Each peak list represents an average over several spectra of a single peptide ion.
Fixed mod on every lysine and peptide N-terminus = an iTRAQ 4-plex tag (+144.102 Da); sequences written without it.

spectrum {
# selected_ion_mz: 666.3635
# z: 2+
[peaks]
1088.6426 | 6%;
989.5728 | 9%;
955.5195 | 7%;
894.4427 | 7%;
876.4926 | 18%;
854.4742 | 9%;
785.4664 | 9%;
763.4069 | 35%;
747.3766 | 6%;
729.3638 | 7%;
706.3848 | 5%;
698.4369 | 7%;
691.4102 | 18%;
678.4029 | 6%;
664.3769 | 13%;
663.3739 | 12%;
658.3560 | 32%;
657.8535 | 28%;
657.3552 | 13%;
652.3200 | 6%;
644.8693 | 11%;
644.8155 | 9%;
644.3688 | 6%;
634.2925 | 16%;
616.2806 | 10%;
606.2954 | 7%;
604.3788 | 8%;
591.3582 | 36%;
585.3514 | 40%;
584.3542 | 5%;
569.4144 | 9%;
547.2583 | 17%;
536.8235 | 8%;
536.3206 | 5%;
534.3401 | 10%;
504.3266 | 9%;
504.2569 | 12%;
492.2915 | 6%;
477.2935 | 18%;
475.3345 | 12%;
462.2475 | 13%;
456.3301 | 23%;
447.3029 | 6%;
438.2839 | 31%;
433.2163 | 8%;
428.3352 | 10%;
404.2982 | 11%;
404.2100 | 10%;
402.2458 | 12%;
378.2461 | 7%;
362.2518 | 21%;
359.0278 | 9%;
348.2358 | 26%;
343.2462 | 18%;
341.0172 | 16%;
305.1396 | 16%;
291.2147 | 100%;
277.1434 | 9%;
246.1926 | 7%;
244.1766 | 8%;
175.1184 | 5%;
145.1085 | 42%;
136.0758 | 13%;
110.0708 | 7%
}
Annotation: 291.2147: y1 +K, 438.2839: y2 +F, 585.3514: y3 +F, 698.4369: y4 +I, 785.4664: y5 +S, 433.2163: b3 +SSN, 547.2583: b4 +N, 634.2925: b5 +S, 747.3766: b6 +I, 894.4427: b7 +F, 616.2806: b5-H2O, 729.3638: b6-H2O, 606.2954: a5, 657.3552: parent-H2O++, 657.8535: parent-NH3++, 145.1085: whole tag, 658.3560: parent-NH3++ iso1
Best hit: SSNNSIFFK (99%)
Modifications: only the fixed ones | Chemical formula: C55[13C]6H94N14[15N]2O17 | Theoretical neutral mass: 1330.7125 Da | Explained intensity: 41%

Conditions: Species: Plasmodium falciparum. Fragmentation used: HCD.